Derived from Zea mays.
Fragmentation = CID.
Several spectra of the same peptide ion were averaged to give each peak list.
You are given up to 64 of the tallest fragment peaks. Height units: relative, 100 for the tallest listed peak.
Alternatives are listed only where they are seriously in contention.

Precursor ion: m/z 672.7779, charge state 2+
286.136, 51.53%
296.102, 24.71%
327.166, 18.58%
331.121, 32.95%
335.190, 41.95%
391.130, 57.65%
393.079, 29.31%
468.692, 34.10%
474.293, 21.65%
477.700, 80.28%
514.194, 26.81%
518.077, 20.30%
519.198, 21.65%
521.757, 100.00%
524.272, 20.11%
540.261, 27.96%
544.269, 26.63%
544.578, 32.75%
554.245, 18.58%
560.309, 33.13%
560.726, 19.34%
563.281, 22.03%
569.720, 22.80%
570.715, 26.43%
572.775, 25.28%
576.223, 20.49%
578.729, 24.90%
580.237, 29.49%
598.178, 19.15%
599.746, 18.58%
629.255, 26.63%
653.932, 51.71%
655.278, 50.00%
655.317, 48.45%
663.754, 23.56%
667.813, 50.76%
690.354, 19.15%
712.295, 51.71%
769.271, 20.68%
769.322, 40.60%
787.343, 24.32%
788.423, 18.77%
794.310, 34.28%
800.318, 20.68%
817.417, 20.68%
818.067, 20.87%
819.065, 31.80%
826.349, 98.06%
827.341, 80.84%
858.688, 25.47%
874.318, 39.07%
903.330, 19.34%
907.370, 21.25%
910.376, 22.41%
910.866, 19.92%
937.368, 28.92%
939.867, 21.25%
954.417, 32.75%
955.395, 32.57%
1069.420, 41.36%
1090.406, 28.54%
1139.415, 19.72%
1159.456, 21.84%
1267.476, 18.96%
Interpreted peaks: y8 (826.349); y8 13C (827.341); y9++ (477.700); b4 (391.130); y6 (712.295); y5 (655.278); y10 (1069.420); y7 (769.322); b10-H2O (874.318); y9-H2O++ (468.692); internal SDQ (331.121); y9 (954.417); y9-NH3 (937.368); y4 (540.261); y12++ (629.255); y11++ (578.729); parent-H2O++ (663.754); y11-H2O++ (569.720); b5 (519.198); b6 (576.223); y11-NH3 (1139.415)
Possible sequences:
1. STSDQGGGN[Deamidated]SFMR [near certain]
Formula: C52H81N17O23S
Intensity explained: 41%
Bond coverage: 9 of 12
Order not shown by the fragments: S10-R13